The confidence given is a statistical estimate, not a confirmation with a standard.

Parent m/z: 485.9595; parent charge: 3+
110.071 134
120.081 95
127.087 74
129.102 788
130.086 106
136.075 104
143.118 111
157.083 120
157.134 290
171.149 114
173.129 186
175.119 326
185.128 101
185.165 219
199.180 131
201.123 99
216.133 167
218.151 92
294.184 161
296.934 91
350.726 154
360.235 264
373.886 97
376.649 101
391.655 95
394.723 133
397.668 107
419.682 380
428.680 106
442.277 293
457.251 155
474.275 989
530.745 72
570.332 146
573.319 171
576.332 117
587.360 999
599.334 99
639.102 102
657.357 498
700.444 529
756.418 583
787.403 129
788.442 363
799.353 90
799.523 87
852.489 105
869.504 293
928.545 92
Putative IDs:
  KLQGTEVLINGKR (confident, 99%)
Modifications: none; Calculated monoisotopic mass: 1454.8569 Da; Precursor error: -0.2 ppm; Intensity explained: 50%; Observed mass: 1454.857 Da
Peaks accounted for: 175.119 [y1+], 360.235 [y3+], 474.275 [y4+], 587.360 [y5+], 294.184 [y5++], 700.444 [y6+], 350.726 [y6++], 799.523 [y7+], 928.545 [y8+], 657.357 [b6+], 756.418 [b7+], 869.504 [b8+], 457.251 [y4-NH3+], 570.332 [y5-NH3+], 599.334 [y11-NH3++], 852.489 [b8-NH3+]

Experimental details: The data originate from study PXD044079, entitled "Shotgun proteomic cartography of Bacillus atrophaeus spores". Species: Bacillus atrophaeus ATCC 9372. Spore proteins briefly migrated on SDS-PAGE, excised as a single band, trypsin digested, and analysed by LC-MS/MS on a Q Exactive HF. The sample: strain: ATCC 9372; material: spores; extract: SDS-PAGE single band, trypsin digest. The protease used was trypsin. The spectra were recorded on Q Exactive HF.